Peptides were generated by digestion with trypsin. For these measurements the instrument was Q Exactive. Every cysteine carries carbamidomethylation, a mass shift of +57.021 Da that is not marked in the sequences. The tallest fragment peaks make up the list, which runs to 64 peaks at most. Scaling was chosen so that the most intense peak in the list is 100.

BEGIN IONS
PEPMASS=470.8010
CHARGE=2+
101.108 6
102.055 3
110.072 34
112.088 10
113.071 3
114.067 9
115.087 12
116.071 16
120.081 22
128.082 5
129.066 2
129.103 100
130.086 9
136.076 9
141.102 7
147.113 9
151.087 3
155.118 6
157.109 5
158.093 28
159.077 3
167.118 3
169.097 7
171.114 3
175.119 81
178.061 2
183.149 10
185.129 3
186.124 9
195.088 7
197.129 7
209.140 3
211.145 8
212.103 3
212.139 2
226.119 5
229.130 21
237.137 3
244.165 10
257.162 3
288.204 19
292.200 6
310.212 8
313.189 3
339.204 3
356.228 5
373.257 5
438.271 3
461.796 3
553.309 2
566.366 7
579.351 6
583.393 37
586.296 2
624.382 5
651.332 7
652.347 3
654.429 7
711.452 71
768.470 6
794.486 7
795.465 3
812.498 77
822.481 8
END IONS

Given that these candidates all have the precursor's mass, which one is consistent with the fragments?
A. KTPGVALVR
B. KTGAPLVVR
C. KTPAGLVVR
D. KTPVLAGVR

Option: B; peptide: KTGAPLVVR. Number of matched b and y ions: 4 for A, 8 for B, 5 for C and 4 for D.

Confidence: confident
Peaks accounted for: 101.108 a1, 112.088 R-NH3 immonium, 129.066 int. GA, 141.102 int. AP-CO, 157.109 y1-H2O, 158.093 y1-NH3, 159.077 int. TG, 169.097 int. AP, 175.119 y1, 183.149 int. PL-CO, 211.145 int. PL, 212.139 b2-H2O, 226.119 int. GAP, 257.162 y2-NH3, 292.200 y5²⁺, 310.212 int. PLV, 339.204 int. GAPL, 356.228 y7²⁺, 373.257 y3, 461.796 precursor-H2O²⁺, 566.366 y5-NH3, 583.393 y5, 654.429 y6, 711.452 y7, 794.486 y8-H2O, 795.465 y8-NH3, 812.498 y8